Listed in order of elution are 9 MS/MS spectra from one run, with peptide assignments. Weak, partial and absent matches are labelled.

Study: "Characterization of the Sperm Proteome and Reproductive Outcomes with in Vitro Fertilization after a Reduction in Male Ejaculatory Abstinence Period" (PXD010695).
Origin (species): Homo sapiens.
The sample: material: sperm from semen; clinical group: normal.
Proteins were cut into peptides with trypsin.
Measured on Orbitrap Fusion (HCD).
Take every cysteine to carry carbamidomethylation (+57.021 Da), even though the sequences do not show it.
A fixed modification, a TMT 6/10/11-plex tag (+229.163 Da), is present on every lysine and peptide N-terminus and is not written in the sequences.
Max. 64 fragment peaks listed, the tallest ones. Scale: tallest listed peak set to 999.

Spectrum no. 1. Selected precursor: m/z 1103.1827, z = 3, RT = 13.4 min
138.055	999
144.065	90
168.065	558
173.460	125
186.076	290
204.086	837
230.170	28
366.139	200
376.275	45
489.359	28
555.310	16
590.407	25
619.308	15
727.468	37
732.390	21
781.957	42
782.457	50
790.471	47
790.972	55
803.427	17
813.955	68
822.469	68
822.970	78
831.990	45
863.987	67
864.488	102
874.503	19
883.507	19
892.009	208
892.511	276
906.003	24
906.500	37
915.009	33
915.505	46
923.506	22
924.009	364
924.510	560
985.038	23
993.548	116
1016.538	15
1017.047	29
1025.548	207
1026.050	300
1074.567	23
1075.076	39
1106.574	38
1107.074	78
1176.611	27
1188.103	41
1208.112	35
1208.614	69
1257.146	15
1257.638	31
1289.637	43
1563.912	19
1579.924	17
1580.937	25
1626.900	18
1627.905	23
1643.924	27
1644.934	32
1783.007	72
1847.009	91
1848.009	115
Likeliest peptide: NM[Oxidation]QIAN[Glycan:HexNAc5Hex4]HTLK
Confidence in the match: 90%
Calculated monoisotopic mass: 3306.5312 Da | From protein: Angiotensin-converting enzyme (ACE, P12821)
Fragment matches:
mz,ion
138.055,oxonium HexNAc fragment
144.065,oxonium HexNAc fragment
168.065,oxonium HexNAc-2H2O
186.076,oxonium HexNAc-H2O
204.086,oxonium HexNAc
230.170,whole tag
366.139,oxonium HexHexNAc
376.275,y1
489.359,y2
555.310,b3-CH4SO
590.407,y3
619.308,b3
727.468,y4
732.390,b4
803.427,b5
822.469,Y0 2+
822.970,Y0 2+ M+1
924.009,Y1 2+
924.510,Y1 2+ M+1
1025.548,Y2 2+
1026.050,Y2 2+ M+1
1106.574,Y3 2+
1107.074,Y3 2+ M+1
1643.924,Y0
1644.934,Y0 M+1
1847.009,Y1
1848.009,Y1 M+1

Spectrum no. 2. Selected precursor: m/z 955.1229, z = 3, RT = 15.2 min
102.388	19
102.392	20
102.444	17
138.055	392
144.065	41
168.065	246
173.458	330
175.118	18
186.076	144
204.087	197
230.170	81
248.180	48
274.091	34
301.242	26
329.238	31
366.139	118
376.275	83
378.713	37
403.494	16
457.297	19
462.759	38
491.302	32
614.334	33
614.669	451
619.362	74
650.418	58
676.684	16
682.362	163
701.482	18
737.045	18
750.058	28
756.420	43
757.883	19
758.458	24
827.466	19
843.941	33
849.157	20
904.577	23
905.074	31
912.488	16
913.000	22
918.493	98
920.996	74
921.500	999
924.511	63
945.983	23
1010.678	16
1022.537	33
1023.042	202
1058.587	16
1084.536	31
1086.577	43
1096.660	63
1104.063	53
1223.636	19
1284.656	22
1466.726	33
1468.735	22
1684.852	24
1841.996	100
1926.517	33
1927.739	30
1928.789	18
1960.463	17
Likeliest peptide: VQTSLCPAHQDK and O-linked sugar of composition HexNAc2Hex2NeuAc1 (+1021.360 Da), position not fixed by the fragments
Confidence in the match: 90%
Fragment matches:
mz,ion
138.055,oxonium HexNAc fragment
144.065,oxonium HexNAc fragment
168.065,oxonium HexNAc-2H2O
186.076,oxonium HexNAc-H2O
204.087,oxonium HexNAc
230.170,whole tag
274.091,oxonium NeuAc-H2O
301.242,a1
329.238,b1
366.139,oxonium HexHexNAc
376.275,y1
378.713,y4 2+
457.297,b2
462.759,y6 2+
491.302,y2
614.669,Y0 3+
619.362,y3
682.362,Y1 3+
756.420,y4
758.458,b5
918.493,b6
921.500,Y0 2+
924.511,y6
1023.042,Y1 2+
1058.587,a8
1084.536,y7
1086.577,b8
1223.636,b9
1284.656,y9
1466.726,b11
1841.996,Y0

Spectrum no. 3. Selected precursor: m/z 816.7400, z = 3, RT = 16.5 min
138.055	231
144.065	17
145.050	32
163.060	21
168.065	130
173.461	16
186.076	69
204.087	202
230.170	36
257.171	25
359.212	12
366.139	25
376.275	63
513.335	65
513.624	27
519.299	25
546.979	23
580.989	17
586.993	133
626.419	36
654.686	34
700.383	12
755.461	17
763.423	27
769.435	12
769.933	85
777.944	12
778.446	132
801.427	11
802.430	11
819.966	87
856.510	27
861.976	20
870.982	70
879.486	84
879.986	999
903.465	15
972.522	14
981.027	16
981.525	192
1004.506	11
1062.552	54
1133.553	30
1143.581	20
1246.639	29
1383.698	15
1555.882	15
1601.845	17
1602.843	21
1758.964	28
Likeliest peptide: ENN[Glycan:HexNAc2Hex3]LTELHK
Confidence in the match: 90%
Calculated monoisotopic mass: 2447.1944 Da
Fragment matches:
mz,ion
138.055,oxonium HexNAc fragment
144.065,oxonium HexNAc fragment
168.065,oxonium HexNAc-2H2O
186.076,oxonium HexNAc-H2O
204.087,oxonium HexNAc
230.170,whole tag
257.171,y2 2+
359.212,b1
366.139,oxonium HexHexNAc
376.275,y1
513.335,y2
519.299,Y0 3+
586.993,Y1 3+
626.419,y3
654.686,Y2 3+
700.383,b4
755.461,y4
778.446,Y0 2+
801.427,b5
802.430,b5 M+1
856.510,y5
879.986,Y1 2+
981.525,Y2 2+
1062.552,Y3 2+
1143.581,Y4 2+
1555.882,Y0
1758.964,Y1

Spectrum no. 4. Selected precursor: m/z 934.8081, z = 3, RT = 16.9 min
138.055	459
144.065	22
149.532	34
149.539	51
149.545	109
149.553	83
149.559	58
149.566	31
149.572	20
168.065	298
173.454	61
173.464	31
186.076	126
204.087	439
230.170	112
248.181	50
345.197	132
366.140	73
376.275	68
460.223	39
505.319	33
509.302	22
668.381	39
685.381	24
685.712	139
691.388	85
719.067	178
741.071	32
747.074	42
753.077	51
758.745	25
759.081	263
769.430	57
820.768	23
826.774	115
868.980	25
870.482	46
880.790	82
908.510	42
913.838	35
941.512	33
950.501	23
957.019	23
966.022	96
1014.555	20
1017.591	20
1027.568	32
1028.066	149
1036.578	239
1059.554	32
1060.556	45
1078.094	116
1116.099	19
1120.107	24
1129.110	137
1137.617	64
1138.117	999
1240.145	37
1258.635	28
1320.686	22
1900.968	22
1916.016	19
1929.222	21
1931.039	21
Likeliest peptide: no confident match

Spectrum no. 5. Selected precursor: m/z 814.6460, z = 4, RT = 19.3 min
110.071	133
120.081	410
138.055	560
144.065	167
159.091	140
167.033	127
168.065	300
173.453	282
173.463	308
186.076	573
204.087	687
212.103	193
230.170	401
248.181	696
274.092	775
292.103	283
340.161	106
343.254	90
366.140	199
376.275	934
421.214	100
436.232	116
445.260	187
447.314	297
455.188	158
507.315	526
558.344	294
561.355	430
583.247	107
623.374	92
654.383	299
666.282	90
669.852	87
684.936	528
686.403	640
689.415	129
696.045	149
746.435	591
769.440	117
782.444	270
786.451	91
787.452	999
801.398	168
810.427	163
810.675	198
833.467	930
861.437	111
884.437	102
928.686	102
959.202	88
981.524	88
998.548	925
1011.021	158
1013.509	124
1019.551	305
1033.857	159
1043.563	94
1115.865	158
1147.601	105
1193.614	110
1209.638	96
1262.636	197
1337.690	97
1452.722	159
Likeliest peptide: unknown

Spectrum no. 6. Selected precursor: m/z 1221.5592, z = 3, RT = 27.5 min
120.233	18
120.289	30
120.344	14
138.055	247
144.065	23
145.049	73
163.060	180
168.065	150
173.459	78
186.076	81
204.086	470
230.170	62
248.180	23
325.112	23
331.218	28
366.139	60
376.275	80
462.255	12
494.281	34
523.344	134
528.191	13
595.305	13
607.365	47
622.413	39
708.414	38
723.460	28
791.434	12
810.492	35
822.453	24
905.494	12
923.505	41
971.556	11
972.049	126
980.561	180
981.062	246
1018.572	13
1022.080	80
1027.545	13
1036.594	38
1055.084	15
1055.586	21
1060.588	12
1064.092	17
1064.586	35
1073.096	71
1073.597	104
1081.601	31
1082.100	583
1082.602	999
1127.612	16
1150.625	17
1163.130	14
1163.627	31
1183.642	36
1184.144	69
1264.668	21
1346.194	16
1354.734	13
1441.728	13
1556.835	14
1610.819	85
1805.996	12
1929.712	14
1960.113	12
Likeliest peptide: TYLTNTLNSTVFK, glycosylated (about 1703 Da of glycan, composition uncertain)
Confidence in the match: 90%
Fragment matches:
mz,ion
138.055,oxonium HexNAc fragment
144.065,oxonium HexNAc fragment
168.065,oxonium HexNAc-2H2O
186.076,oxonium HexNAc-H2O
204.086,oxonium HexNAc
230.170,whole tag
331.218,b1
366.139,oxonium HexHexNAc
376.275,y1
494.281,b2
523.344,y2
528.191,oxonium Hex2HexNAc
607.365,b3
622.413,y3
708.414,b4
723.460,y4
810.492,y5
822.453,b5
905.494,b6-H2O
923.505,b6
980.561,Y0 2+
981.062,Y0 2+ M+1
1018.572,b7-H2O
1036.594,b7
1082.100,Y1 2+
1082.602,Y1 2+ M+1
1150.625,b8
1183.642,Y2 2+
1184.144,Y2 2+ M+1
1264.668,Y3 2+
1960.113,Y0

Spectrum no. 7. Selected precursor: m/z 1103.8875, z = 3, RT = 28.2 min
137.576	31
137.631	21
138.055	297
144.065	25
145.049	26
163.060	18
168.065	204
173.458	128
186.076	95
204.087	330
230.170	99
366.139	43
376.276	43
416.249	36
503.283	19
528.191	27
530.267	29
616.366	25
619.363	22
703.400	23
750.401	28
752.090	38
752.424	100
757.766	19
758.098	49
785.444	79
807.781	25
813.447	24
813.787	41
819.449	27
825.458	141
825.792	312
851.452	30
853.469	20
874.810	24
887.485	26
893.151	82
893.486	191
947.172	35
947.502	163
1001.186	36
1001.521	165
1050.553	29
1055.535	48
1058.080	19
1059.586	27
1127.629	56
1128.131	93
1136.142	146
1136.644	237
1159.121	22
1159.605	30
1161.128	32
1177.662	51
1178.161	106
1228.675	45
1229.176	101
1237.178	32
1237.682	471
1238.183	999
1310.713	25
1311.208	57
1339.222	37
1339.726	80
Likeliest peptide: WSLSVKN[Glycan:HexNAc2Hex3Fuc1]FTMNEK
Confidence in the match: 90%
Calculated monoisotopic mass: 3308.6453 Da | From protein: Gamma-glutamyl hydrolase (GGH, Q92820)
Fragment matches:
mz,ion
138.055,oxonium HexNAc fragment
144.065,oxonium HexNAc fragment
168.065,oxonium HexNAc-2H2O
186.076,oxonium HexNAc-H2O
204.087,oxonium HexNAc
230.170,whole tag
366.139,oxonium HexHexNAc
376.276,y1
416.249,b1
503.283,b2
528.191,oxonium Hex2HexNAc
616.366,b3
619.363,y3
703.400,b4
750.401,y4
757.766,Y0 3+
758.098,Y0 3+ M+1
825.458,Y1 3+
825.792,Y1 3+ M+1
851.452,y5
893.151,Y2 3+
893.486,Y2 3+ M+1
947.172,Y3 3+
1001.186,Y4 3+
1136.142,Y0 2+
1136.644,Y0 2+ M+1
1237.682,Y1 2+
1238.183,Y1 2+ M+1
1310.713,Y1+Fuc 2+
1311.208,Y1+Fuc 2+ M+1
1339.222,Y2 2+
1339.726,Y2 2+ M+1

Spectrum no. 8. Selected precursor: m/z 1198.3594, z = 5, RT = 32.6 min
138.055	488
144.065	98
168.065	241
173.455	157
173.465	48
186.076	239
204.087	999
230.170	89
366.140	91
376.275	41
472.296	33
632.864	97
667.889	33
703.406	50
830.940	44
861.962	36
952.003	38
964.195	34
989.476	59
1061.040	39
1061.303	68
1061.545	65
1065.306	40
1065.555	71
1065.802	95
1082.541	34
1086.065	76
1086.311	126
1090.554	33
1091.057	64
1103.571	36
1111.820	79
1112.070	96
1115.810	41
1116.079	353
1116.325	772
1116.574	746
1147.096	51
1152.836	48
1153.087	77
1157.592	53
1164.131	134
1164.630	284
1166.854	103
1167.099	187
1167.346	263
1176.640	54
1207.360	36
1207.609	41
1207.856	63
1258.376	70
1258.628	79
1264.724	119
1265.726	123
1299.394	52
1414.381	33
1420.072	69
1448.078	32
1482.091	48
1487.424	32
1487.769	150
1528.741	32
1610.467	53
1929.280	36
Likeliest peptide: IEWDTDQWKIENYINESTEAQSEQKEK with an N-glycan of about 1728 Da, composition not settled, taking the precursor as the M+2 isotope peak
Confidence in the match: 90%
Fragment matches:
mz,ion
138.055,oxonium HexNAc fragment
144.065,oxonium HexNAc fragment
168.065,oxonium HexNAc-2H2O
186.076,oxonium HexNAc-H2O
204.087,oxonium HexNAc
230.170,whole tag
366.140,oxonium HexHexNAc
376.275,y1
472.296,b2
667.889,y7 2+
703.406,y8 2+
830.940,b9 2+
861.962,y11 2+
952.003,b11 2+
989.476,b6
1065.306,Y0 4+
1065.555,Y0 4+ M+1
1065.802,Y0 4+ M+2
1090.554,b13 2+
1091.057,b13 2+ M+1
1116.079,Y1 4+
1116.325,Y1 4+ M+1
1116.574,Y1 4+ M+2
1147.096,b14 2+
1207.360,Y3 4+
1207.609,Y3 4+ M+1
1207.856,Y3 4+ M+2
1420.072,Y0 3+
1487.769,Y1 3+

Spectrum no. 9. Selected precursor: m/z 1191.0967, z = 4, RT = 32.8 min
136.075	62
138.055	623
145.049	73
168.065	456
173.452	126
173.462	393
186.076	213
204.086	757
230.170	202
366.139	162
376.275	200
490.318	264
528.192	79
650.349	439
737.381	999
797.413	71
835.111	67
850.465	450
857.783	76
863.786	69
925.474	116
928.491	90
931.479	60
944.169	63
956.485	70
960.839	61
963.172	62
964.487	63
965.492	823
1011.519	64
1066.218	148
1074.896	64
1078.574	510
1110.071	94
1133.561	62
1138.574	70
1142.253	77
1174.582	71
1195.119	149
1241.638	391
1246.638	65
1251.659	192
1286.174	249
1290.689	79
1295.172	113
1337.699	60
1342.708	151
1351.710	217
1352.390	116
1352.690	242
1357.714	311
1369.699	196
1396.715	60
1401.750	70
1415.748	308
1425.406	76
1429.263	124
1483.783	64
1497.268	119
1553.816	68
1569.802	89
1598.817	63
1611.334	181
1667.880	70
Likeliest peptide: ENN[Glycan:HexNAc2Hex3]LTELHKDSFEGLLSLQYLDLSCNK at M+1
Confidence in the match: 90%
Calculated monoisotopic mass: 4759.3505 Da
Fragment matches:
mz,ion
136.075,immonium Y
138.055,oxonium HexNAc fragment
168.065,oxonium HexNAc-2H2O
186.076,oxonium HexNAc-H2O
204.086,oxonium HexNAc
230.170,whole tag
366.139,oxonium HexHexNAc
376.275,y1
490.318,y2
528.192,oxonium Hex2HexNAc
650.349,y3
737.381,y4
850.465,y5
965.492,y6
1078.574,y7
1241.638,y8
1357.714,Y1 3+
1369.699,y9
1425.406,Y2 3+
1569.802,y11